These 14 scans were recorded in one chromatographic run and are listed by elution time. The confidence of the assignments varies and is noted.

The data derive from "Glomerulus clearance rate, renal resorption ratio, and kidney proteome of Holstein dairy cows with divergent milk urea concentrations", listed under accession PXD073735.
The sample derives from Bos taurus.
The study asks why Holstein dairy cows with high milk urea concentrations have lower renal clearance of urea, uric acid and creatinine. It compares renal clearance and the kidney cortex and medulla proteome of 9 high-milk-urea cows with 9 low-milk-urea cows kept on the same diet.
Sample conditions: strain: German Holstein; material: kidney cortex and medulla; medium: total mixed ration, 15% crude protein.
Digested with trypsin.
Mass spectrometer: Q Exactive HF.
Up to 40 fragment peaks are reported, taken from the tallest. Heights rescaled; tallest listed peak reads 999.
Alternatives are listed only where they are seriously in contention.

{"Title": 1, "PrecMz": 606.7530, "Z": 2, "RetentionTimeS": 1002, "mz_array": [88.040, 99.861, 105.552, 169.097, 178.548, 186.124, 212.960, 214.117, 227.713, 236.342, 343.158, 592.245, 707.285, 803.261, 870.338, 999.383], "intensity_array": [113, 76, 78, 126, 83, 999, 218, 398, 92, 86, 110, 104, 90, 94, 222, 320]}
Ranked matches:
- NVEAM(ox)SGM(ox)EGR [low, 60%]
Fragment ions:
186.124,a2
214.117,b2
343.158,b3
870.338,y8
999.383,y9

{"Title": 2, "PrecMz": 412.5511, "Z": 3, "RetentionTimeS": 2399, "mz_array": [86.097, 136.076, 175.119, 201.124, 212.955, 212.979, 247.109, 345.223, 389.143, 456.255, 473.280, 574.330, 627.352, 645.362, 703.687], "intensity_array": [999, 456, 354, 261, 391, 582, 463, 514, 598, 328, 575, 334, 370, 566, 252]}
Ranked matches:
- EYNALATQGIR [high, 99%]
Modified residues: none; Explained intensity: 72%; Protein match: Mth938 domain-containing protein (AAMDC, Q32PA8)
Fragment ions:
86.097,imm L/I
136.076,imm Y
175.119,y1
345.223,y3
389.143,b3-H2O
456.255,y4-NH3
473.280,y4
574.330,y5
627.352,y6-H2O
645.362,y6

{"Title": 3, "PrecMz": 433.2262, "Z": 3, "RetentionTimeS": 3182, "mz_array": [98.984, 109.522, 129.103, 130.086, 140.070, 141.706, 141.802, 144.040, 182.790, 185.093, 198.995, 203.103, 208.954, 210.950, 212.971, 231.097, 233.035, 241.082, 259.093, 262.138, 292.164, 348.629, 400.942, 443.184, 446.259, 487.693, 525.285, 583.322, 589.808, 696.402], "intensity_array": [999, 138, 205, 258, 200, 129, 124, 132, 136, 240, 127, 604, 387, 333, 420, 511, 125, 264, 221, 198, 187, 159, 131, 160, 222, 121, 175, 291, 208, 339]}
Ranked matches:
- TEEEILHALDK [high, 99%]
Modified residues: none; Explained intensity: 41%; Protein match: Prosaposin (PSAP, P26779)
Fragment ions:
129.103,y1-H2O
130.086,y1-NH3
203.103,a2
231.097,b2
262.138,y2
292.164,y5++
446.259,y4
525.285,y9-H2O++
583.322,y5
589.808,y10-H2O++
696.402,y6

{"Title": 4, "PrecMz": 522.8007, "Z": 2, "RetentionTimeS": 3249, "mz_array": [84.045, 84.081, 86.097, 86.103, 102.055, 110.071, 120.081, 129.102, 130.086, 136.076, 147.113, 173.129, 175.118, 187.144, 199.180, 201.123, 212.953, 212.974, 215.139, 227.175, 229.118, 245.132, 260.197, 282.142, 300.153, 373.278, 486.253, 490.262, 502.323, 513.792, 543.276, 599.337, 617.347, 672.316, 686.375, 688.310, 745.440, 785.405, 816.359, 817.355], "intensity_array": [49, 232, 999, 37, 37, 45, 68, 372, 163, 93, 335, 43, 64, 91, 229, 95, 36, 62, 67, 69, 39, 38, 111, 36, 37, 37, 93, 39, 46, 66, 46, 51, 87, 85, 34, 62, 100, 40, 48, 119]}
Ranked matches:
- (ac)-GSLKDELLK [high, 99%]
Modified residues: acetylation on the N-terminus; Explained intensity: 79%
Fragment ions:
84.045,imm E-H2O
84.081,imm K-NH3
86.097,imm L/I
102.055,imm E
129.102,y1-H2O
130.086,y1-NH3
147.113,y1
173.129,SL-CO internal
199.180,LL-CO internal
201.123,SL internal
227.175,LL internal
260.197,y2
282.142,b3-H2O
300.153,b3
373.278,y3
486.253,LKDE internal
502.323,y4
513.792,parent-H2O++
543.276,b5
599.337,y5-H2O
617.347,y5
672.316,b6
745.440,y6
785.405,b7

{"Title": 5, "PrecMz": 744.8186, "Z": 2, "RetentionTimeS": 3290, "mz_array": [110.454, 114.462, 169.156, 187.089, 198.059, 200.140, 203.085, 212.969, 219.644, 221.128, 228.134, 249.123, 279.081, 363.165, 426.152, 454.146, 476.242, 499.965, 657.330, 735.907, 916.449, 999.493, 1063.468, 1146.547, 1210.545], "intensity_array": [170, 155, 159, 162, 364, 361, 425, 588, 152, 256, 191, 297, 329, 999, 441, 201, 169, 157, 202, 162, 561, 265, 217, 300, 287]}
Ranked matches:
- M(ox)MFM(ox)STATAFYR [low, 55%]
- MM(ox)FM(ox)STATAFYR [very low, 35%]
Protein match: Microsomal glutathione S-transferase 1 (MGST1, F1MXY2)
Fragment ions, taking the likeliest candidate:
279.081,b2
426.152,b3
657.330,y5
916.449,y8
1063.468,y9
1146.547,y10-CH4SO
1210.545,y10

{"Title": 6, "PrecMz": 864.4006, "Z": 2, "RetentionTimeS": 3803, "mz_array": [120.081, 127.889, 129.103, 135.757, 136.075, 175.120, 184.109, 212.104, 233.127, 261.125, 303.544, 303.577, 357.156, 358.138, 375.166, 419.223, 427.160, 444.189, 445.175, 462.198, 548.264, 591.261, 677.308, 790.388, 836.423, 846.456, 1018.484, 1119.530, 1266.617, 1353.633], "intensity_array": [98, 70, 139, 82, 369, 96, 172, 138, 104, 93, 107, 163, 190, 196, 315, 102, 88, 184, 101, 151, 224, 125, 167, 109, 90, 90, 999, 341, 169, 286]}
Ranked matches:
- NPYSFTPMLEEGTGGK [high, 99%]
Modified residues: none; Explained intensity: 83%; Protein match: Pyridine nucleotide-disulfide oxidoreductase domain-containing protein 2 (PYROXD2, Q3MHH6)
Fragment ions:
120.081,imm F
129.103,y1-H2O
136.075,imm Y
184.109,a2
212.104,b2
233.127,PY-CO internal
261.125,PY internal
357.156,b3-H2O
358.138,b3-NH3
375.166,b3
419.223,y5
444.189,b4-H2O
445.175,b4-NH3
462.198,b4
548.264,y6
591.261,b5-H2O
677.308,y7
790.388,y8
1018.484,y10
1119.530,y11
1353.633,y13

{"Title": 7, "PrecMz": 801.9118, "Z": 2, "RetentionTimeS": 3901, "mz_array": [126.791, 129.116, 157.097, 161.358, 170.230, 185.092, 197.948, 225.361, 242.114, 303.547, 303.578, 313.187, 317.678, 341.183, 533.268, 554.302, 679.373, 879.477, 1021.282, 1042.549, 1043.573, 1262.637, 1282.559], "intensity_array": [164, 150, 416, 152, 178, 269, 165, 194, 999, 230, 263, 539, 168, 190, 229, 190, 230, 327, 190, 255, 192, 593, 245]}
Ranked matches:
- SPGVGYYSILQQYK [fairly high, 90%]
Modified residues: none; Explained intensity: 62%; Protein match: NAD-dependent protein deacetylase (SIRT3, G5E521)
Fragment ions:
157.097,a2
185.092,b2
242.114,b3
313.187,a4
341.183,b4
533.268,LQQY internal
679.373,y5
879.477,y7
1042.549,y8
1262.637,y10

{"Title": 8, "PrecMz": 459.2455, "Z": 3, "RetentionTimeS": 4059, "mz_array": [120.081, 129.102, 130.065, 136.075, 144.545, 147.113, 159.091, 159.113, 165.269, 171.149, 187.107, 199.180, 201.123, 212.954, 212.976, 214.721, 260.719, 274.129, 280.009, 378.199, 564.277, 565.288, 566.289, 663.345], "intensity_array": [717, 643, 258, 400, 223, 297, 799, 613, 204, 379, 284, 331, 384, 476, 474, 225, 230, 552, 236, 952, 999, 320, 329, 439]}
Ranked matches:
- SVQLDGLVWGSSK [fairly high, 90%]
Modified residues: none; Explained intensity: 52%
Fragment ions:
129.102,y1-H2O
147.113,y1
159.091,imm W
159.113,a2
187.107,b2
274.129,y5-NH3++
378.199,y4
564.277,y5
663.345,y6

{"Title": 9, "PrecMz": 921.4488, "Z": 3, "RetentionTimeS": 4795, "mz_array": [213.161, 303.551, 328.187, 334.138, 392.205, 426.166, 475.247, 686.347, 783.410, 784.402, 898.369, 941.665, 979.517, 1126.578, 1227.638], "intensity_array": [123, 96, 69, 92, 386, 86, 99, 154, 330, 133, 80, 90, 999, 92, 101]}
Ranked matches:
- IVDFYPEDNNSLQTFPVPPAEVDR [fairly high, 90%]
Modified residues: none; Explained intensity: 83%; Protein match: Nuclear receptor 2C2-associated protein (NR2C2AP, Q58DU8)
Fragment ions:
213.161,b2
328.187,b3
392.205,y7++
426.166,DFY internal
475.247,b4
686.347,y6
783.410,y7
979.517,y9
1126.578,y10
1227.638,y11

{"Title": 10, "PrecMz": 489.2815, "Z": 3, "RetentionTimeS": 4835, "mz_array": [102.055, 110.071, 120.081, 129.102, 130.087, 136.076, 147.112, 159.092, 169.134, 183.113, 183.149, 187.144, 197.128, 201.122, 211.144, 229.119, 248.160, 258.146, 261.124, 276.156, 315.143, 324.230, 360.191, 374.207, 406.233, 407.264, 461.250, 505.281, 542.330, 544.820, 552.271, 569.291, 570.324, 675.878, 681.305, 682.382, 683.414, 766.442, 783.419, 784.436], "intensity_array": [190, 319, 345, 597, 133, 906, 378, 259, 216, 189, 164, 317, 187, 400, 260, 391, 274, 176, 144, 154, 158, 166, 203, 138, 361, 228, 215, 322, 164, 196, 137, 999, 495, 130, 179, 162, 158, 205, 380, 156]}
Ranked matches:
- YPVPLLTIYSATK [high, 99%]
Modified residues: none; Explained intensity: 64%; Protein match: Very-long-chain 3-oxoacyl-CoA reductase (HSD17B12, Q5E9H7)
Fragment ions:
129.102,y1-H2O
130.087,y1-NH3
136.076,imm Y
147.112,y1
169.134,PV-CO internal
183.149,PL-CO internal
197.128,PV internal
211.144,PL internal
248.160,y2
261.124,b2
324.230,PLL internal
360.191,b3
406.233,y4
407.264,PVPL internal
542.330,a5
544.820,y10-H2O++
552.271,y5-NH3
569.291,y5
570.324,b5
682.382,y6
683.414,b6
766.442,b7-H2O
783.419,y7

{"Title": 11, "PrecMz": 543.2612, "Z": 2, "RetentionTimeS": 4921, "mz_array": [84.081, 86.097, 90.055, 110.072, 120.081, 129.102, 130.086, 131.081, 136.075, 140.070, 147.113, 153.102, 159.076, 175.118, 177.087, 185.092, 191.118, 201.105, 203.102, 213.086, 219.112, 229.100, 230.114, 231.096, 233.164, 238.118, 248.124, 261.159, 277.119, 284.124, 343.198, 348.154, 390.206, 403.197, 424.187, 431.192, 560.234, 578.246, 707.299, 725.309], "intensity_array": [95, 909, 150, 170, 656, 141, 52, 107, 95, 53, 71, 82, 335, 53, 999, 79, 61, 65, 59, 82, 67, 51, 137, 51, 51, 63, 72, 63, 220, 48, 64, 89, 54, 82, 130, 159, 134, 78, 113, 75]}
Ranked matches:
- ETAFEFLASA [high, 99%]
Modified residues: none; Explained intensity: 79%; Protein match: Malate dehydrogenase, cytoplasmic (MDH1, Q3T145)
Fragment ions:
86.097,imm L/I
90.055,y1
120.081,imm F
159.076,y2-H2O
177.087,y2
191.118,AF-CO internal
203.102,a2
213.086,b2-H2O
219.112,AF internal
230.114,y3-H2O
231.096,b2
233.164,FL-CO internal
248.124,y3
261.159,FL internal
277.119,FE internal
284.124,b3-H2O
343.198,y4-H2O
348.154,AFE internal
424.187,FEF internal
431.192,b4-H2O
560.234,b5-H2O
578.246,b5
707.299,b6-H2O
725.309,b6

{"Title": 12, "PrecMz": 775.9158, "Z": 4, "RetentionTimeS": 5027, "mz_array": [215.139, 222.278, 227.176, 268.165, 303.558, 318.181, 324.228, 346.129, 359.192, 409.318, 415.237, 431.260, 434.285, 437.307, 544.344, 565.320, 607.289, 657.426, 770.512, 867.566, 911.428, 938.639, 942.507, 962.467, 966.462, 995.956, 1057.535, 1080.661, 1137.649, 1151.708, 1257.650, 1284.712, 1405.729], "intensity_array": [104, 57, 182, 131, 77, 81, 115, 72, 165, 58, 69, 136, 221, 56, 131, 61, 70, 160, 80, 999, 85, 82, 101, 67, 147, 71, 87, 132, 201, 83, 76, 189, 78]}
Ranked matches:
- LLESKEELDSLM(ox)TDETVANVPILILGNK [fairly high, 90%]
Modified residues: oxidation on M12; Explained intensity: 63%; Protein match: Small COPII coat GTPase SAR1B (SAR1B, Q3T0T7)
Fragment ions:
227.176,b2
318.181,y3
324.228,PIL internal
431.260,y4
434.285,y8++
437.307,PILI internal
544.344,y5
657.426,y6
770.512,y7
867.566,y8
942.507,b8
966.462,b17-H2O++
1057.535,b9
1080.661,y10
1151.708,y11
1257.650,b11

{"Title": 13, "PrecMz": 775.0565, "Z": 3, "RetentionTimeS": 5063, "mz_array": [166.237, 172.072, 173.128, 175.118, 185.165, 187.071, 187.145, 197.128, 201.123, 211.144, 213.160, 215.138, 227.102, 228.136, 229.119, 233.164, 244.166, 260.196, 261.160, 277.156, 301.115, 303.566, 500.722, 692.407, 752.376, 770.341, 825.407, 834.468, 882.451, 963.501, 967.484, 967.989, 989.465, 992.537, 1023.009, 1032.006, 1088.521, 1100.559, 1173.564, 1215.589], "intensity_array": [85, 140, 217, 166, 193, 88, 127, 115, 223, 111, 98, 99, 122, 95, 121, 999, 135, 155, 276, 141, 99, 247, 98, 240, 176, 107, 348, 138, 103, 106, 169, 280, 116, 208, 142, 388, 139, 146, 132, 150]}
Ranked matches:
- FLEGNLFSSIDHESSTWIIK [fairly high, 90%]
Modified residues: none; Explained intensity: 60%; Protein match: NudC domain-containing protein 1 (NUDCD1, A0A3Q1N2D0)
Fragment ions:
172.072,GN internal
173.128,SI-CO internal
187.071,EG internal
187.145,y3++
201.123,SI internal
229.119,ID internal
233.164,a2
260.196,y2
261.160,b2
301.115,EGN internal
825.407,y14++
834.468,y7
963.501,y8
967.484,y17++
967.989,y17++ M+1
1023.009,y18-H2O++
1032.006,y18++
1100.559,y9
1215.589,y10

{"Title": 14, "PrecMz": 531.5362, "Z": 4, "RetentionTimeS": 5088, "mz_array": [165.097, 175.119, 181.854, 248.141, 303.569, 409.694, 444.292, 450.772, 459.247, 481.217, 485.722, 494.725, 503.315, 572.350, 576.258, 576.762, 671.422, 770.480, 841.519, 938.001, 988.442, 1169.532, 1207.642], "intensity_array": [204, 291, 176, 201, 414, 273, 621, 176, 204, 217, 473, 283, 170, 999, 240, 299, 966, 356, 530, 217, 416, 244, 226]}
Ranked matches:
- HHAIEETSTYIAVVQAVVR [high, 99%]
Modified residues: none; Explained intensity: 70%; Protein match: Glutathione hydrolase (GGT1, G3N2D8)
Fragment ions:
175.119,y1
409.694,b7++
444.292,y4
459.247,b4
494.725,b9-H2O++
572.350,y5
576.258,b10-H2O++
576.762,b10-H2O++ M+1
671.422,y6
770.480,y7
841.519,y8
988.442,b9-H2O
1169.532,b10